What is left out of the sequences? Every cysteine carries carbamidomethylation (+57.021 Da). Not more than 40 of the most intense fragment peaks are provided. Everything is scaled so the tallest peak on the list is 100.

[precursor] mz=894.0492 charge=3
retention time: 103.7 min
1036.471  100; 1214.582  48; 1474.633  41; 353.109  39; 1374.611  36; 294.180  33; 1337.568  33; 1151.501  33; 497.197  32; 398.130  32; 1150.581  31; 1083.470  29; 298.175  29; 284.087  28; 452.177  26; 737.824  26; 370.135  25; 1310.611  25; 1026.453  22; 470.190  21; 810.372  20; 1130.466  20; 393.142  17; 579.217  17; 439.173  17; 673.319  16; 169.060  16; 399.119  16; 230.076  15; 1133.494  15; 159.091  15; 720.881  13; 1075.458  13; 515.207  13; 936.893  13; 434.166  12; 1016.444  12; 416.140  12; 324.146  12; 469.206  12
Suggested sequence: EGDNVNYDWIHWDPEHSYEFK, 99%
Mods: none; Elemental formula: C123H158N30O39; Theoretical neutral mass: 2679.1302 Da; Mass error: -1.7 ppm; Share of listed intensity explained: 62%; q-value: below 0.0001; Measured neutral mass: 2679.126 Da
Peak annotations: {"y2": 294.180, "y5": 673.319, "y6": 810.372, "y8": 1036.471, "y9": 1151.501, "y10": 1337.568, "y11": 1474.633, "y11++": 737.824, "y15++": 1026.453, "y16++": 1083.470, "b4": 416.140, "b5": 515.207, "y9-H2O": 1133.494, "b2-H2O": 169.060, "b3-H2O": 284.087, "b4-H2O": 398.130, "b4-NH3": 399.119, "b5-H2O": 497.197, "DN internal": 230.076, "HW internal": 324.146, "NYD internal": 393.142, "HWD internal": 439.173, "NYDW internal": 579.217, "imm W": 159.091}

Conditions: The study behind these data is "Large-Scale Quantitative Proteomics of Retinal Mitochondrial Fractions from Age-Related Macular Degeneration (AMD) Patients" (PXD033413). The sample comes from Homo sapiens. Sample conditions: material: retinal pigment epithelium, organelle-enriched fraction; clinical group: no AMD (Minnesota Grading System stage 1). The digesting enzyme was trypsin. Tandem mass spectra were obtained on Orbitrap Fusion Lumos.